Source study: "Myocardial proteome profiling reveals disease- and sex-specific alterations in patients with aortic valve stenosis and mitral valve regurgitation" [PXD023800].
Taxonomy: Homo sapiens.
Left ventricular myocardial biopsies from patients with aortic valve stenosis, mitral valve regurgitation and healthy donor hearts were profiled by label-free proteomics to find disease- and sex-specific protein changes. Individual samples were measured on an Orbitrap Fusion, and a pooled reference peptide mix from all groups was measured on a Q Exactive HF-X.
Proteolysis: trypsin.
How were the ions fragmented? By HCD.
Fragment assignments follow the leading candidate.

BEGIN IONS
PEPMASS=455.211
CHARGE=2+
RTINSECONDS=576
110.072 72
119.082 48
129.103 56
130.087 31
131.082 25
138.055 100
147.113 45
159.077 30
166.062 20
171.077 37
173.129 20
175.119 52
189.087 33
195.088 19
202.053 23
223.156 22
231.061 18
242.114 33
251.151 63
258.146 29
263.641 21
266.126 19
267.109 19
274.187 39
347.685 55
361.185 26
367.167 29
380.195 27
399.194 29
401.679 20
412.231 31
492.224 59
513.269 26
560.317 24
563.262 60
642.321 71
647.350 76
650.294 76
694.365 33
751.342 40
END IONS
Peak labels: 175.119 y1 +R, 361.185 y3 +AD, 492.224 y4 +M, 563.262 y5 +A, 650.294 y6 +S, 751.342 y7 +T, 159.077 b2 +AS, 367.167 y7-H2O(2+), 242.114 b3-H2O, 131.082 a2
Peptide: ASTSAMADR
Confidence in the match: firm
Also possible: nothing close
Modifications: none | Elemental formula: C34H60N12O15S | Monoisotopic mass: 908.4022 Da | Neutral mass: 908.407 Da | Cleavage: one end was not made by the enzyme | Residues the ladder does not order: A1-S2, A7-D8